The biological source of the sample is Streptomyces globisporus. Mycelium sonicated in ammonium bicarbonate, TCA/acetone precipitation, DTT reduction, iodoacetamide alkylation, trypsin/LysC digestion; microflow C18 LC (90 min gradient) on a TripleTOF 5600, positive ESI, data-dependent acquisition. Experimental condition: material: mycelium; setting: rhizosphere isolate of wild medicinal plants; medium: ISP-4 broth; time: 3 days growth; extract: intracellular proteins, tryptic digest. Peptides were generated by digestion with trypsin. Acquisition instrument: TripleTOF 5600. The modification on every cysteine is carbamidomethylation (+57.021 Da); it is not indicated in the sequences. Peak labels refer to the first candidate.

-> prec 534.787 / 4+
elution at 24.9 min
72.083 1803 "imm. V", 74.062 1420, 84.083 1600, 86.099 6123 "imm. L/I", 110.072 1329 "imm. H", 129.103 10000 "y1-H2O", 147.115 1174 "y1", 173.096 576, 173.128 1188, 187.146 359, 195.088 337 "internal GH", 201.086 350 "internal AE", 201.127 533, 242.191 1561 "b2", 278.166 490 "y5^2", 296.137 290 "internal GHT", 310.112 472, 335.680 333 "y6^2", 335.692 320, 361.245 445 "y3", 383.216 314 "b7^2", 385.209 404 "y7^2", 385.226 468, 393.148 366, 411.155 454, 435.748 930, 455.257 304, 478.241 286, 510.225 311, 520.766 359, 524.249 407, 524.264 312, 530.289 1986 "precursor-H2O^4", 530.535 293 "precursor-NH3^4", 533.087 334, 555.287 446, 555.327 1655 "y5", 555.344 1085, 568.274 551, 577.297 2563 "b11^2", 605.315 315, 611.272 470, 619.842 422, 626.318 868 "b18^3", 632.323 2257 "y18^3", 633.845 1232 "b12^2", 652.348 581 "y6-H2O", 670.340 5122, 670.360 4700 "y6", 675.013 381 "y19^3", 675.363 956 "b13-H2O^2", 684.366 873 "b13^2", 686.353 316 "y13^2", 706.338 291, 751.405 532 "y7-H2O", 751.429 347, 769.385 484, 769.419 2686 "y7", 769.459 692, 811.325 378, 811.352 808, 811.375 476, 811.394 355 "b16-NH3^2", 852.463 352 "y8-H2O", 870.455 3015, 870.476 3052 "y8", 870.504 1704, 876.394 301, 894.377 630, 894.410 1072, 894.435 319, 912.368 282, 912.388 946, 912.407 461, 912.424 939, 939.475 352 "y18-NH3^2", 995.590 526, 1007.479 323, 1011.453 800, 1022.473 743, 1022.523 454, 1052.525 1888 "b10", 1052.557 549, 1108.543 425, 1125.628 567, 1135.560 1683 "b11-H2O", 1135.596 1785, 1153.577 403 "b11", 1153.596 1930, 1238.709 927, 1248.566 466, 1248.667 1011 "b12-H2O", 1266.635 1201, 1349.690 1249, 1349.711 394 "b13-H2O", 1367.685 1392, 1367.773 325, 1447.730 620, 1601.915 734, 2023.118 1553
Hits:
  LKAEVSHTADTITVDGHTIK (near certain, 99%)
PTMs: none
Calculated mass: 2135.1222 Da
Explained intensity: 53%
Backbone bonds with an ion: 12 of 19
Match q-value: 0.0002
Observed mass: 2135.119 Da
Stretches of unproven order: A3-H7, T8-D10, G16-H17